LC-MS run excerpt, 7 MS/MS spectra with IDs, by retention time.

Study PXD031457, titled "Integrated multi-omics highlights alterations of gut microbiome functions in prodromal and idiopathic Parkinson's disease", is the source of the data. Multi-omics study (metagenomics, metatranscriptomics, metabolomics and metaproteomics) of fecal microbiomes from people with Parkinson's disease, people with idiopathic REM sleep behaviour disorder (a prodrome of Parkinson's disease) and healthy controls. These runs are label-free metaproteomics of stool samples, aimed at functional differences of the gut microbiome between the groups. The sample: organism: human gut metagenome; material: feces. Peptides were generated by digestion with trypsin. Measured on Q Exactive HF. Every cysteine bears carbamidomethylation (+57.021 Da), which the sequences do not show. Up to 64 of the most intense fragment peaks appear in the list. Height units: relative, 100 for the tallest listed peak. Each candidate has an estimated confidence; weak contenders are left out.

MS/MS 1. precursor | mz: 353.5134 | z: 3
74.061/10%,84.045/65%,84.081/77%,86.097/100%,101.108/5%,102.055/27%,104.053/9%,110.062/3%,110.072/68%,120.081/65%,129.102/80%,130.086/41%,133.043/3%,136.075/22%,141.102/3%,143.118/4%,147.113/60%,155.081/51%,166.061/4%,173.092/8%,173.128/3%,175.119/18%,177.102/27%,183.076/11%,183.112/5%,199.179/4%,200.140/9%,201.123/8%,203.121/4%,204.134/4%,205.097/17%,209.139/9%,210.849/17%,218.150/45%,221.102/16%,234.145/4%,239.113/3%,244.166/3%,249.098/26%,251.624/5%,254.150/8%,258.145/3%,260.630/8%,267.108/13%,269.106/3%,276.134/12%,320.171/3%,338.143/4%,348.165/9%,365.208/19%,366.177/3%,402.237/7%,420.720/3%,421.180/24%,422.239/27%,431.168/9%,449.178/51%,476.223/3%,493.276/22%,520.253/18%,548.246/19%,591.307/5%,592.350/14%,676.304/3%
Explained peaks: y1 +K 147.113, y1++ 74.061, y2 +A 218.150, y3++ +F 183.112, y4 +G 422.239, y5 +A 493.276, y6 +V 592.350, y7++ +H 365.208, y1-H2O 129.102, y1-NH3 130.086, y2-H2O 200.140, y2-NH3 201.123, y8-H2O++ 420.720, b2-H2O 183.076, b4-H2O 449.178, b5-H2O 548.246, b7-H2O 676.304, a1 102.055, a2 173.092, GF-CO internal 177.102, GF internal 205.097, EH-CO internal 239.113, EH-H2O internal 249.098, EH internal 267.108, AGF internal 276.134, AEH internal 338.143, EHV-H2O internal 348.165, EHV internal 366.177, immonium E-H2O 84.045, immonium K-NH3 84.081, immonium K 101.108, immonium H 110.072, immonium F 120.081
Ranked matches: {"EAEHVAGFAK": "99%"}
Modifications: none

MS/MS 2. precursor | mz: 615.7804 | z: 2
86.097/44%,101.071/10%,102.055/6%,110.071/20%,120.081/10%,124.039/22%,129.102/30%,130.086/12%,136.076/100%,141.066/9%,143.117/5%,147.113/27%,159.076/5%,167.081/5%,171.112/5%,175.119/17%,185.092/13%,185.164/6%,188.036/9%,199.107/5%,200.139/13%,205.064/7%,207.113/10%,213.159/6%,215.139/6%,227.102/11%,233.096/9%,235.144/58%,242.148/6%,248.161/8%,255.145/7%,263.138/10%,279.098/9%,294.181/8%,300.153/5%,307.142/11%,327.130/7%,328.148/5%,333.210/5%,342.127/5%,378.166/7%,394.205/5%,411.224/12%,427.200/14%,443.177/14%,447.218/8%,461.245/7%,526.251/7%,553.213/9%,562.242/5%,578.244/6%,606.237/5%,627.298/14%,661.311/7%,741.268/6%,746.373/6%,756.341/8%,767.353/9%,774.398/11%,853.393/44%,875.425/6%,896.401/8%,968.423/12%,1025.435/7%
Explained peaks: y1 +K 147.113, y2 +T 248.161, y3 +Y 411.224, y4 +D 526.251, y5 +T 627.298, y6 +E 756.341, y7 +P 853.393, y7++ 427.200, y8 +D 968.423, b2 +VY 263.138, b3 +D 378.166, y1-H2O 129.102, y1-NH3 130.086, a2 235.144, PE-CO internal 199.107, PE internal 227.102, YD internal 279.098, PET internal 328.148, DPE internal 342.127, DPET internal 443.177, PETDY internal 606.237, immonium E 102.055, immonium Y 136.076
Ranked matches: {"VYDPETDYTK": "99%"}
Modifications: none

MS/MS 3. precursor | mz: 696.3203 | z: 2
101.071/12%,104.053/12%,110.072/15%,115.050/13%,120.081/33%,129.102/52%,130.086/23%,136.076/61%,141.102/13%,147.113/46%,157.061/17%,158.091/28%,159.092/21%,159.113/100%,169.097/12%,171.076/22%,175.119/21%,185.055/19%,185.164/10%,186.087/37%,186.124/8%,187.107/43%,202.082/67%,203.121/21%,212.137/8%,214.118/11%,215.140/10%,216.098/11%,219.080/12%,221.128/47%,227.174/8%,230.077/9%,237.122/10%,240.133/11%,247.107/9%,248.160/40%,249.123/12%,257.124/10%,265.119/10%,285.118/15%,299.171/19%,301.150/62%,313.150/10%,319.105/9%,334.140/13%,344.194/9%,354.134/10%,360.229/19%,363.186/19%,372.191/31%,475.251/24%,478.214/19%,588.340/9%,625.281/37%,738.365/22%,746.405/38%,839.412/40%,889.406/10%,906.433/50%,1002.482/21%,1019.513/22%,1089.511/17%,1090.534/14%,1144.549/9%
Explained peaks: y1 +K 147.113, y2 +T 248.160, y3 +D 363.186, y4 +D 478.214, y5 +F 625.281, y6 +L 738.365, y7 +T 839.412, y8 +Y 1002.482, y9 +S 1089.511, b2 +SN 202.082, y1-H2O 129.102, y1-NH3 130.086, b2-NH3 185.055, b3-H2O 285.118, immonium F 120.081, immonium Y 136.076
Ranked matches: {"SNTSYTLFDDTK": "99%"}
Modifications: none

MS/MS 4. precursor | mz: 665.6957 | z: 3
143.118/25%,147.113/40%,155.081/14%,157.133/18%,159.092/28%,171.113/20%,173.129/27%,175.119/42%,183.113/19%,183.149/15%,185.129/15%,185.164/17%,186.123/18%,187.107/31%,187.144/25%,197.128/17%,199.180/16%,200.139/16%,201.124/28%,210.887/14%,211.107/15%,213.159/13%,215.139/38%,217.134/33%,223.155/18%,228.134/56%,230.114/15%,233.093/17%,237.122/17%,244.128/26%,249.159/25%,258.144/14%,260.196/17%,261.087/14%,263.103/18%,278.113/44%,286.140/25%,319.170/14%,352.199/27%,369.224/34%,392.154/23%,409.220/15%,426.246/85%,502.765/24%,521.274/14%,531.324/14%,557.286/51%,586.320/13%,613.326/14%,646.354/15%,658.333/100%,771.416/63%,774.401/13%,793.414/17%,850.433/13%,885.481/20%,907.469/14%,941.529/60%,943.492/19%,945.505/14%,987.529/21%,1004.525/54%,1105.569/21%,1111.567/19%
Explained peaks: y1 +R 175.119, y3 +PP 369.224, y4 +G 426.246, y5 +M 557.286, y6 +T 658.333, y7 +L 771.416, y9 +GI 941.529, b5 613.326, b11 1111.567, y3-NH3 352.199, y4-NH3 409.220, TVG internal 258.144
Ranked matches: {"LKEQNPGSTVGILTMGPPR": "99%"}
Modifications: none

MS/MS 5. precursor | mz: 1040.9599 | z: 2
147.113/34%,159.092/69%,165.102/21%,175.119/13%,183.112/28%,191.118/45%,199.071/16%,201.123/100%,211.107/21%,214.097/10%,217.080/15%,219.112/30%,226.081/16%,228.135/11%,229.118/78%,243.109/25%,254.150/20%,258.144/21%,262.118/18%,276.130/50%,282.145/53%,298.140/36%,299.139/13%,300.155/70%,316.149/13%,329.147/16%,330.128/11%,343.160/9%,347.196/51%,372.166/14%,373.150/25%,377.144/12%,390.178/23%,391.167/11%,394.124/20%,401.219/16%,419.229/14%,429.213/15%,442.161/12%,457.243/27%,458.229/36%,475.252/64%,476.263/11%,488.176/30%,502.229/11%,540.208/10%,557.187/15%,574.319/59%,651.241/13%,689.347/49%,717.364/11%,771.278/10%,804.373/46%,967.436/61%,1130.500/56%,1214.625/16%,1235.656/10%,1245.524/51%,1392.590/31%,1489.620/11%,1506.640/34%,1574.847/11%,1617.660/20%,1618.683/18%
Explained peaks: y1 +K 147.113, y3 +AE 347.196, y4 +Q 475.252, y5 +V 574.319, y6 +D 689.347, y7 +D 804.373, y8 +Y 967.436, y9 +Y 1130.500, y10 +D 1245.524, y12 +NF 1506.640, b2 +EV 229.118, b3 +A 300.155, y2-H2O 258.144, y4-H2O 457.243, y4-NH3 458.229, y13-NH3 1617.660, b2-H2O 211.107, b3-H2O 282.145, b4-H2O 429.213, a2 201.123, AF-CO internal 191.118, AF internal 219.112, VQ internal 228.135, QN internal 243.109, NF internal 262.118, QAE internal 329.147, DDV internal 330.128, DVQ internal 343.160, NFD internal 377.144, FQN internal 390.178, YDD internal 394.124, DYY internal 442.161, NFDY internal 540.208, DYYD internal 557.187
Ranked matches: {"EVAFQNFDYYDDVQAEK": "99%"}
Modifications: none

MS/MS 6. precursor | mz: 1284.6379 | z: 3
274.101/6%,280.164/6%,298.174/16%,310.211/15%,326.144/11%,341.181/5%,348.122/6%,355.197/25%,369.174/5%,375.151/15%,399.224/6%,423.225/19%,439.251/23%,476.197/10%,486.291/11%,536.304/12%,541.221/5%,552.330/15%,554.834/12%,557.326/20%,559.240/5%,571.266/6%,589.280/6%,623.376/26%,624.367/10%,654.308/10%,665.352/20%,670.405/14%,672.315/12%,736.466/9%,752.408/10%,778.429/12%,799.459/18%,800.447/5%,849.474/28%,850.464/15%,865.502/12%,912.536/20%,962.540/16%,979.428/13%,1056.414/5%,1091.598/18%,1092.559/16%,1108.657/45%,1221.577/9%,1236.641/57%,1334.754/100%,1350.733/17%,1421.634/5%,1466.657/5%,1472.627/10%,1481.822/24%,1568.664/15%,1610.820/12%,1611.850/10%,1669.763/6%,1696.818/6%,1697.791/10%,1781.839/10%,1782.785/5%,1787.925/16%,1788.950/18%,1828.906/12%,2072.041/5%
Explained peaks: y4 486.291, y5 +A 557.326, y6 +L 670.405, y7 +E 799.459, y8 +I 912.536, y10 +PV 1108.657, y10++ 554.834, y12 +PE 1334.754, y13 +F 1481.822, b6 589.280, b13 1472.627, b16 +PVI 1781.839, y3-H2O 355.197, b3-H2O 298.174, b4-H2O 399.224, b6-H2O 571.266, b7-H2O 672.315, TGD internal 274.101, PVI internal 310.211, ESM internal 348.122, TTGD internal 375.151, PEPV internal 423.225, EPVI internal 439.251, PEPVI internal 536.304, PVIELA internal 623.376, PEPVIE internal 665.352
Ranked matches: {"ITTTGDTICDEQHPVILESMEFPEPVIELAIEPK": "90%"}
Modifications: only the fixed ones

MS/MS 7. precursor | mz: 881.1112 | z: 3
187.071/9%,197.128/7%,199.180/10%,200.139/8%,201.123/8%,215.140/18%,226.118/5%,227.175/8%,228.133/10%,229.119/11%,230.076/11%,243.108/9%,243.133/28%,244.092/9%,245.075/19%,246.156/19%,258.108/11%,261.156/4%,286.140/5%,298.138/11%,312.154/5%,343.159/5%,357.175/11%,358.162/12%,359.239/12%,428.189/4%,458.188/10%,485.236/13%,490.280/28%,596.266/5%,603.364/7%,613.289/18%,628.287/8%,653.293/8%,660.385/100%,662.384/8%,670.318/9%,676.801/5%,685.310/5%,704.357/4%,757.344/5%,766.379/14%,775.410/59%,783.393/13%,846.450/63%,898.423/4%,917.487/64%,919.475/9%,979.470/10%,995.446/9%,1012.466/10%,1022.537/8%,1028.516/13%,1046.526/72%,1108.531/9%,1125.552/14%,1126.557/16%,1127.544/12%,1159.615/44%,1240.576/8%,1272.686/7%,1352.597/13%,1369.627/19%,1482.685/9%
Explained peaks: y2 +AR 246.156, y3 +I 359.239, y4 +M 490.280, y5 +I 603.364, y6 +G 660.385, y7 +D 775.410, y8 +A 846.450, y9 +A 917.487, y10 +E 1046.526, y11 +I 1159.615, y12 +I 1272.686, b2 +IE 243.133, b3 +N 357.175, b4 +Q 485.236, b5 +Q 613.289, b6 +G 670.318, b7 +I 783.393, b8 +D 898.423, b9 +N 1012.466, b10 +L 1125.552, b11 +D 1240.576, b12 +E 1369.627, b13 +I 1482.685, y10-H2O 1028.516, b5-NH3 596.266, b6-NH3 653.293, b7-NH3 766.379, b9-NH3 995.446, b10-NH3 1108.531, b12-NH3 1352.597, a2 215.140, AD internal 187.071, II-CO internal 199.180, NL-CO internal 200.139, ID-CO internal 201.123, II internal 227.175, NL internal 228.133, ID internal 229.119, DN internal 230.076, NQ internal 243.108, EN internal 244.092, DE internal 245.075, AAD internal 258.108, GID internal 286.140, IDN internal 343.159, LDE internal 358.162, NQQG internal 428.189, DNLD internal 458.188, b10 iso1 1126.557
Ranked matches: {"IENQQGIDNLDEIIEAADGIMIAR": "99%"}
Modifications: none